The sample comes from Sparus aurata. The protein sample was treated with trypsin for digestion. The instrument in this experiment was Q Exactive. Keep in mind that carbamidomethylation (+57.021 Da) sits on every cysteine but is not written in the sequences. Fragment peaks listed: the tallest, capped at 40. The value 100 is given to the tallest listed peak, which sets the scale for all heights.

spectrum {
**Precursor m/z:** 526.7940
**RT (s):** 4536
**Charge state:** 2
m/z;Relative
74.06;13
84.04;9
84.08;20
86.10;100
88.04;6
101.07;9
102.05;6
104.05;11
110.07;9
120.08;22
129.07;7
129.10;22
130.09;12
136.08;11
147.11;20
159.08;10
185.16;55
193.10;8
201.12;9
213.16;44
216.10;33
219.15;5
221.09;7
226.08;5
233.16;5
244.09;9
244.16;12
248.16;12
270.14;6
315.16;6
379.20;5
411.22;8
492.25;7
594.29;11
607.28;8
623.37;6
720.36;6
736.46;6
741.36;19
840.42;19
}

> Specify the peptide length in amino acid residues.
9 amino acid residues.

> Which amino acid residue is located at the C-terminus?
Lysine [K].

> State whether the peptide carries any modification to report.
None.

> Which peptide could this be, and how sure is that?
VLVFSQMTK
Probability: 0.99

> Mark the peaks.
y1 = 147.11; y2 = 248.16; y3 = 379.20; y5 = 594.29; y6 = 741.36; y7 = 840.42; b2 = 213.16; y1-H2O = 129.10; y1-NH3 = 130.09; a2 = 185.16; internal SQ = 216.10; T immonium = 74.06; Q-NH3 immonium = 84.04; K-NH3 immonium = 84.08; L/I immonium = 86.10; Q immonium = 101.07; M immonium = 104.05; F immonium = 120.08

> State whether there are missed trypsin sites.
Missed sites: 0.